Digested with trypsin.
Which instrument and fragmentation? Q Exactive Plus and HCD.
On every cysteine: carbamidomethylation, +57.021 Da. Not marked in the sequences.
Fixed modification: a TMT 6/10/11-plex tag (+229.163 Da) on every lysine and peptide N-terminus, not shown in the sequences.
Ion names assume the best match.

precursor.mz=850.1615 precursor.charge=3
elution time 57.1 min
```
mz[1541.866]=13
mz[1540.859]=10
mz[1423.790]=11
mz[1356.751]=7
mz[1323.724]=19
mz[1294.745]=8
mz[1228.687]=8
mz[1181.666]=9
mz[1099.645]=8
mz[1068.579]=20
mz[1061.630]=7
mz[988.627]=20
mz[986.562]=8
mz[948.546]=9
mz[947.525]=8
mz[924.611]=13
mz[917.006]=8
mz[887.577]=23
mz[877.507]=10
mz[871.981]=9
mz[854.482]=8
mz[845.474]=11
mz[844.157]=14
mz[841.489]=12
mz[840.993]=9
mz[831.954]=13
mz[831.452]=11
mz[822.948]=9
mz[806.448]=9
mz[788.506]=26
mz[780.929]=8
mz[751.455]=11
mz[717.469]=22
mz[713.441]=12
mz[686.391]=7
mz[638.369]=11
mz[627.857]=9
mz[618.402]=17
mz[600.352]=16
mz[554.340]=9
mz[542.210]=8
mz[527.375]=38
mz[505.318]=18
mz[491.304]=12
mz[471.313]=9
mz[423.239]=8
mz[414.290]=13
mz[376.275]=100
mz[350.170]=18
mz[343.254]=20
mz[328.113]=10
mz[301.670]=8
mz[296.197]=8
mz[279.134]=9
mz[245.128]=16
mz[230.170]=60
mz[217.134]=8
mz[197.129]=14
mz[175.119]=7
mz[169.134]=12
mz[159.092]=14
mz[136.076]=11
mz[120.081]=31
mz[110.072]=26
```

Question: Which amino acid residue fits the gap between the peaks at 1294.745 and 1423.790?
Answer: Spacing 129.045 -> glutamate (E), residue mass 129.043.

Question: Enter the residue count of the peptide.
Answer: 19 residues.

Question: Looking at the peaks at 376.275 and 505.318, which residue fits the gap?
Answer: The residue matching the gap of 129.043 is glutamate (E), residue mass 129.043.

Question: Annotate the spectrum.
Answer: 376.28 y1, 505.32 y2, 618.40 y3, 717.47 y4, 788.51 y5, 887.58 y6, 988.63 y7, 414.29 b2, 527.38 b3, 854.48 b6, 1068.58 b8, 1181.67 b9, 1294.75 b10, 1423.79 b11, 780.93 b12(2+), 831.45 b13(2+), 554.34 y8-H2O(2+), 871.98 b14-H2O(2+), 844.16 p-H2O(3+), 328.11 internal PDD, 542.21 internal PDDVD, 110.07 immonium H, 230.17 whole tag, 831.95 b13(2+) M+1

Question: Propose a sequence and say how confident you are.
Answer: ALIPDDVDLLEHTVAVLEK
Estimated probability: 98%

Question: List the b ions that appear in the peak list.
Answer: b2, b3, b6, b8, b9, b10, b11, b12 and b13.

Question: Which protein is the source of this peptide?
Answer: DUF3536 domain-containing protein (DQK91_14060, A0A6P1ZH06), residues 749 to 767.

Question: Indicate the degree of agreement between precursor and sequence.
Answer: Calc. m/z 850.1595, error +2.4 ppm.

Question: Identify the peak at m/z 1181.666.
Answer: Assignment for m/z 1181.666: b9, i.e. the first 9 residues (ALIPDDVDL), charge 1+.